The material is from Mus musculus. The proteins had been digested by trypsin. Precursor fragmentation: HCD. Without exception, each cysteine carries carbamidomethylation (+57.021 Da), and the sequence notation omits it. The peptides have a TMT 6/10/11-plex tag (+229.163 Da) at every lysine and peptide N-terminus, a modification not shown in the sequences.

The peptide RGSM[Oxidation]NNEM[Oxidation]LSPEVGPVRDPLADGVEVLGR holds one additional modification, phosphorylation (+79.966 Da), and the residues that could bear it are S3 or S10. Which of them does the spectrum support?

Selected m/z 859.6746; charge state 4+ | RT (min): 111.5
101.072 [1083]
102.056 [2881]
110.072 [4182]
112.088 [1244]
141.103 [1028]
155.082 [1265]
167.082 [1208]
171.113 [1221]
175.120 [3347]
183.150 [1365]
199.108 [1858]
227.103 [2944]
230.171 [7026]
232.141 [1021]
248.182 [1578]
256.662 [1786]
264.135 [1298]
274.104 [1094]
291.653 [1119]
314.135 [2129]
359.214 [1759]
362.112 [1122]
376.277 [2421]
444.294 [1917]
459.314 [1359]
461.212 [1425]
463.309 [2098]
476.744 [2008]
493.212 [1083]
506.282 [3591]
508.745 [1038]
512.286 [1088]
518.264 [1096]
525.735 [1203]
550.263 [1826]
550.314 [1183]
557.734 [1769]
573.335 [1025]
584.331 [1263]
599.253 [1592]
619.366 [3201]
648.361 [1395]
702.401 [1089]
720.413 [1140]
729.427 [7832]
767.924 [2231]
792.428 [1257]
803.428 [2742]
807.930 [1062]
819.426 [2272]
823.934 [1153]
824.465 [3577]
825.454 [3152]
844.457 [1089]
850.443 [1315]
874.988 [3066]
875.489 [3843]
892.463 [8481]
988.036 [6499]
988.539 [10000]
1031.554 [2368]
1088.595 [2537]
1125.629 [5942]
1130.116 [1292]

S3 is the modified position, so the peptide reads RGS[Phospho]M[Oxidation]NNEM[Oxidation]LSPEVGPVRDPLADGVEVLGR. b6 2+ at 493.212, b7 2+ at 557.734 and y20 2+ at 1031.554 can be explained by S3 but not by S10.

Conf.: firm
Peaks accounted for: [(175.120, "y1"), (232.141, "y2"), (444.294, "y4"), (573.335, "y5"), (729.427, "y7"), (844.457, "y8"), (1125.629, "y11"), (825.454, "y16 2+"), (874.988, "y17 2+"), (988.036, "y19 2+"), (1031.554, "y20 2+"), (493.212, "b6 2+"), (557.734, "b7 2+"), (506.282, "y10-NH3 2+"), (256.662, "b3-H3PO4 2+"), (508.745, "b7-H3PO4 2+"), (314.135, "int(SPE)"), (102.056, "E immonium"), (112.088, "R-NH3 immonium"), (230.171, "tag ion"), (875.489, "y17 2+ iso1"), (988.539, "y19 2+ iso1")]